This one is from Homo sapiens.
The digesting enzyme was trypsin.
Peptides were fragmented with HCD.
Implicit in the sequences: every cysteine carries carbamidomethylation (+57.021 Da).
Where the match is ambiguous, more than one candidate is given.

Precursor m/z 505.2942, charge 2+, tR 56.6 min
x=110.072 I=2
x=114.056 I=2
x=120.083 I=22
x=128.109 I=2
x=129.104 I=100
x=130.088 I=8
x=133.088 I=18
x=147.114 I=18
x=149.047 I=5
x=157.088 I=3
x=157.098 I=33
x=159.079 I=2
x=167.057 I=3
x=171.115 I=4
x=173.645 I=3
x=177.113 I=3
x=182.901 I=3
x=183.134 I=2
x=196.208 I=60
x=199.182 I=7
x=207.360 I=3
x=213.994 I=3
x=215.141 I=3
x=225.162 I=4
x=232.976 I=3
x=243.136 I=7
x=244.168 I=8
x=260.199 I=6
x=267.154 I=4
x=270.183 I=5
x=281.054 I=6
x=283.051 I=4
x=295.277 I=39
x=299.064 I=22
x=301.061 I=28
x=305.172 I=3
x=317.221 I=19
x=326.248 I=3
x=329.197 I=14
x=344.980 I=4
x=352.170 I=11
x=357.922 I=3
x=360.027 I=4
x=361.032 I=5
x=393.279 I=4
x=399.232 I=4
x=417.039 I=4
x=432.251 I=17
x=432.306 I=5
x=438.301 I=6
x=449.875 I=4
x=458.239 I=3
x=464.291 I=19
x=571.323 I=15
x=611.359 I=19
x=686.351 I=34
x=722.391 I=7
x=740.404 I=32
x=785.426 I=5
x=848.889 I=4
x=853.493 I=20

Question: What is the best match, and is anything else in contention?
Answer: [Carbamyl]-ILEFFGLK 99%

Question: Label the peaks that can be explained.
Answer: 129.10 is a1, 157.10 is b1, 740.40 is y6, 120.08 is immonium F, 853.49 is y7, 464.29 is y4, 317.22 is y3, 611.36 is y5, 147.11 is y1, 352.17 is int FFG, 130.09 is y1-NH3, 722.39 is y6-H2O, 243.14 is int LE, 260.20 is y2, 270.18 is b2, 399.23 is b3, 171.12 is int GL, 215.14 is int LE-CO